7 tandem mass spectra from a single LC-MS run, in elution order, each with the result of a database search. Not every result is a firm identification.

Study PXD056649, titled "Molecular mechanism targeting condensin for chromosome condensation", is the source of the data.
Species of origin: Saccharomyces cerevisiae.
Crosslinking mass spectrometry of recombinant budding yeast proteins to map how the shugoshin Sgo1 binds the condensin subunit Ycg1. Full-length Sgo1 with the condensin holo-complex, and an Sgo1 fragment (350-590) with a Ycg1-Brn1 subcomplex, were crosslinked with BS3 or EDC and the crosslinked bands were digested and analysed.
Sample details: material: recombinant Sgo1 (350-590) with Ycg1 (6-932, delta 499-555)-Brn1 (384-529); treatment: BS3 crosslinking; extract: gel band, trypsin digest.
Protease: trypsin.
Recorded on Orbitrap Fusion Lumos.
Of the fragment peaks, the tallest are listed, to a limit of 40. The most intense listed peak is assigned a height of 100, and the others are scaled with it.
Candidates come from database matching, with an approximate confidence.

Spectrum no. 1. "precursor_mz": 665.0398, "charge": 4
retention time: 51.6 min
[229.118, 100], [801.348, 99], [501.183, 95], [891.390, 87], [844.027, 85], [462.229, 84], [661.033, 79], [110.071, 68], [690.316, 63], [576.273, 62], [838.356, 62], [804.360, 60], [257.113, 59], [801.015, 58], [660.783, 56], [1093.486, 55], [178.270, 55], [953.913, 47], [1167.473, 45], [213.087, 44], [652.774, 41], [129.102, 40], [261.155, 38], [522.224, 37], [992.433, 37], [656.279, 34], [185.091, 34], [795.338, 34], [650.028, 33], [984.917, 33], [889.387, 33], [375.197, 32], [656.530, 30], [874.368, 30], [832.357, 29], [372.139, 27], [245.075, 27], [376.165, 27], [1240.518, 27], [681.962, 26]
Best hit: (+26)-TEDEIHEDTAHLM(ox)TTSNNNSNNK (90%)
PTMs: an acetaldehyde adduct on the N-terminus and oxidation on M13 | Stretches of unproven order: D8-A10, N22-K23
Ion assignments: {"110.07": "immonium H", "129.10": "y1-H2O", "229.12": "a2", "245.08": "int ED", "257.11": "b2", "261.16": "y2", "372.14": "b3", "375.20": "y3", "376.17": "b6 2+", "462.23": "y4", "501.18": "b4", "522.22": "b13 3+", "576.27": "y5", "652.77": "b11 2+", "660.78": "p-NH3 4+", "661.03": "p-NH3 4+ iso1", "681.96": "y18 3+", "690.32": "y6", "801.02": "y21 3+", "801.35": "y21 3+ iso1", "804.36": "y7", "844.03": "y22 3+", "874.37": "y8-NH3", "889.39": "y16 2+", "891.39": "y8", "953.91": "y17 2+", "992.43": "y9", "1093.49": "y10", "1167.47": "b10", "1240.52": "y11"}

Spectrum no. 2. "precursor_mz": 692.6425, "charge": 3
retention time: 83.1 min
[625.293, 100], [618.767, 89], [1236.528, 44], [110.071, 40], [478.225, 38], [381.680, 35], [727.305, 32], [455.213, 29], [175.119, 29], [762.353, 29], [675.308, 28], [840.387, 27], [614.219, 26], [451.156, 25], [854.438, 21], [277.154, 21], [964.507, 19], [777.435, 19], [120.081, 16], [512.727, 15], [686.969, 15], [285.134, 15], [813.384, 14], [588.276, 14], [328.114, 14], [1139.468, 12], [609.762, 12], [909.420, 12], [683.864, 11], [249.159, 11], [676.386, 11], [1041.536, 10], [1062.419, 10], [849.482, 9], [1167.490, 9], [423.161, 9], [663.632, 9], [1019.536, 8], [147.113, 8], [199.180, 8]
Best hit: N(-nh3)DTHYLLPDDFHFSTDR (70%)
Ion assignments: {"110.07": "immonium H", "120.08": "immonium F", "175.12": "y1", "249.16": "int YL-CO", "277.15": "int YL", "285.13": "int FH", "328.11": "int PDD", "381.68": "y6 2+", "423.16": "a4", "451.16": "b4", "455.21": "y7 2+", "478.23": "y4", "512.73": "y8 2+", "588.28": "y14 3+", "609.76": "y10-H2O 2+", "614.22": "b5", "618.77": "y10 2+", "625.29": "y5", "675.31": "y11 2+", "686.97": "p-NH3 3+", "727.31": "b6", "762.35": "y6", "813.38": "y13 2+", "840.39": "b7", "909.42": "y7", "1139.47": "y9", "1167.49": "b10", "1236.53": "y10"}

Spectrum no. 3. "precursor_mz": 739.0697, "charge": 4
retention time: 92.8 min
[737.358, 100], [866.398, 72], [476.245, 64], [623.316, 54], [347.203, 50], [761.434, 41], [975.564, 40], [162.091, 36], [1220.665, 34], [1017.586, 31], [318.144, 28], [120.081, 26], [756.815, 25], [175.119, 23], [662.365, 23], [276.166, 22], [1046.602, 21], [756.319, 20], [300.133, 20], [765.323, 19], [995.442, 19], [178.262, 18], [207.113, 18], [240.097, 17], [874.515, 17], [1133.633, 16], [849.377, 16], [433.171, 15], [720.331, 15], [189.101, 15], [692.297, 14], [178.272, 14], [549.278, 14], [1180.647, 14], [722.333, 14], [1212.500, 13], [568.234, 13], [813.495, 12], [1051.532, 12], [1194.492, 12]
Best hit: (ac)-FQDEEQTEHLTELSDNEENFEATR (40%)
Ion assignments: {"120.08": "immonium F", "162.09": "a1", "175.12": "y1", "276.17": "y2", "300.13": "b2-H2O", "318.14": "b2", "347.20": "y3", "433.17": "b3", "476.25": "y4", "623.32": "y5", "720.33": "y6-NH3", "737.36": "y6", "756.32": "b12-H2O 2+", "756.82": "b12-NH3 2+", "765.32": "b12 2+", "849.38": "y7-NH3", "866.40": "y7", "995.44": "y8"}

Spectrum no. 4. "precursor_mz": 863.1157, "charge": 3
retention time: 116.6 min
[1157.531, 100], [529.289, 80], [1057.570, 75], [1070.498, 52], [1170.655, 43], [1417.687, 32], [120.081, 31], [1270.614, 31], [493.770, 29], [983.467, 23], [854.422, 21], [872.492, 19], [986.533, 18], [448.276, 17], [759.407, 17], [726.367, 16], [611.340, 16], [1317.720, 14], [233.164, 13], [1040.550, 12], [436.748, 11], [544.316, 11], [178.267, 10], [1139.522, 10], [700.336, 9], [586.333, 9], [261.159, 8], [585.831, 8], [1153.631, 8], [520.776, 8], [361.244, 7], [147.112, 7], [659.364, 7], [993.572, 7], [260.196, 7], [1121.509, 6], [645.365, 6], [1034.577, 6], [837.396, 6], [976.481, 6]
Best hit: (ac)-KM(ox)IITNINAIFLSSEQDYSTLK (85%)
PTMs: acetylation on the N-terminus and oxidation on M2 | Stretches of unproven order: K1-I4
Ion assignments: {"120.08": "immonium F", "147.11": "y1", "233.16": "int IF-CO", "260.20": "y2", "261.16": "int IF", "361.24": "y3", "436.75": "b7 2+", "448.28": "y4", "493.77": "b8 2+", "520.78": "b9-NH3 2+", "529.29": "b9 2+", "544.32": "b4", "585.83": "b10 2+", "586.33": "b10 2+ iso1", "611.34": "y5", "645.37": "b5", "659.36": "b11 2+", "700.34": "y12-H2O 2+", "726.37": "y6", "759.41": "b6", "837.40": "y7-NH3", "854.42": "y7", "872.49": "b7", "983.47": "y8", "986.53": "b8", "993.57": "b9-CH4SO", "1040.55": "b9-NH3", "1057.57": "b9", "1070.50": "y9", "1139.52": "y10-H2O", "1153.63": "b10-NH3", "1157.53": "y10", "1170.66": "b10", "1270.61": "y11", "1317.72": "b11", "1417.69": "y12"}

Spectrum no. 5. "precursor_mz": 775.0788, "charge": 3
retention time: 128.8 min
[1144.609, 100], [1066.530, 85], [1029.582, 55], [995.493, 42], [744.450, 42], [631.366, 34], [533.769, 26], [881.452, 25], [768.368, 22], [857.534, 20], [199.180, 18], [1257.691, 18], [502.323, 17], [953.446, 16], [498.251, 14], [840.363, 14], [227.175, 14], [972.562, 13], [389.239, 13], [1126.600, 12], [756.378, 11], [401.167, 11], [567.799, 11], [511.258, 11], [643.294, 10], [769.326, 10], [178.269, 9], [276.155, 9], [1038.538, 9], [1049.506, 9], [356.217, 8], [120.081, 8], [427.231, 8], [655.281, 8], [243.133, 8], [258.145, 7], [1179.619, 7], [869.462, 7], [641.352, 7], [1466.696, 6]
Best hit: LIAHDW(diox)LNALDGDLIELLEK (85%)
PTMs: dioxidation on W6 | Stretches of unproven order: A3-W6, E19-K20
Ion assignments: {"199.18": "a2", "227.18": "b2", "243.13": "int IE", "258.15": "y2-H2O", "276.16": "y2", "356.22": "int LIE", "389.24": "y3", "401.17": "int LDGD", "498.25": "b8 2+", "502.32": "y4", "533.77": "b9 2+", "631.37": "y5", "744.45": "y6", "768.37": "b6", "857.53": "y7", "881.45": "b7", "972.56": "y8", "995.49": "b8", "1029.58": "y9", "1038.54": "a9", "1049.51": "b9-NH3", "1066.53": "b9", "1126.60": "y10-H2O", "1144.61": "y10", "1179.62": "b10", "1257.69": "y11", "1466.70": "b13"}

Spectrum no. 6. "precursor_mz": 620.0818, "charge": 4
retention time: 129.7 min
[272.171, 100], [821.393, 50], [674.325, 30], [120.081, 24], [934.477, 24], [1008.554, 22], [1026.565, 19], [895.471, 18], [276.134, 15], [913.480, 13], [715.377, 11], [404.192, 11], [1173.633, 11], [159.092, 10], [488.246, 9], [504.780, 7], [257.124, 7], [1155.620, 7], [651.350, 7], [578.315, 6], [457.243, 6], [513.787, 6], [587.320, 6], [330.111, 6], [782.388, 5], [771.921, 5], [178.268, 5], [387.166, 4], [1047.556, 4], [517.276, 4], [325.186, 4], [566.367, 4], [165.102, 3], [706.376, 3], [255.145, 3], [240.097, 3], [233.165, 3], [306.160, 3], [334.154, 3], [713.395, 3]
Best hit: EAM(ox)LKPNIIFQQLLFWTDPR at M+1 (99%)
PTMs: oxidation on M3 | Stretches of unproven order: E1-L4, K5-I8, T17-D18, P19-R20
Ion assignments: {"120.08": "immonium F", "159.09": "immonium W", "255.15": "y2-NH3", "257.12": "int QQ", "272.17": "y2", "276.13": "int FQ", "306.16": "int FW-CO", "325.19": "int PNI", "330.11": "b3-H2O", "334.15": "int FW", "404.19": "int FQQ", "457.24": "b8 2+", "488.25": "y4", "504.78": "b9-H2O 2+", "513.79": "b9 2+", "517.28": "int IFQQ", "578.32": "b10-H2O 2+", "587.32": "b10 2+", "651.35": "b11 2+", "674.33": "y5", "706.38": "b12-H2O 2+", "713.40": "int PNIIFQ", "715.38": "b12 2+", "771.92": "b13 2+", "782.39": "b7-H2O", "821.39": "y6", "895.47": "b8-H2O", "913.48": "b8", "934.48": "y7", "1008.55": "y16 2+", "1026.57": "b9", "1047.56": "y8", "1155.62": "b10-H2O", "1173.63": "b10"}

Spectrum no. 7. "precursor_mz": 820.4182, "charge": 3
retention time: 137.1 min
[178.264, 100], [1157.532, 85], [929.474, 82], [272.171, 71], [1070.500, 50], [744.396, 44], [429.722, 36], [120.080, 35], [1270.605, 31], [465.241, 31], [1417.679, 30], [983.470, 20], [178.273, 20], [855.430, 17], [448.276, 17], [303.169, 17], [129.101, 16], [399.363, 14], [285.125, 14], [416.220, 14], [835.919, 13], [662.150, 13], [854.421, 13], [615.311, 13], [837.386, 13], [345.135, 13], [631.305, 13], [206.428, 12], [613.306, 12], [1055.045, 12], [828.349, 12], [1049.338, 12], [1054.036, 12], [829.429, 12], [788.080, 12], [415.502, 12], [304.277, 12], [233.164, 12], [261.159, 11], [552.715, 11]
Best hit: (ac)-M(ox)IITNINAIFLSSEQDYSTLK (80%)
Ion assignments: {"120.08": "immonium F", "129.10": "y1-H2O", "233.16": "int IF-CO", "261.16": "int IF", "285.13": "b2-H2O", "416.22": "b3", "448.28": "y4", "613.31": "b5-H2O", "631.31": "b5", "744.40": "b6", "837.39": "y7-NH3", "854.42": "y7", "929.47": "b8", "983.47": "y8", "1070.50": "y9", "1157.53": "y10", "1270.61": "y11", "1417.68": "y12"}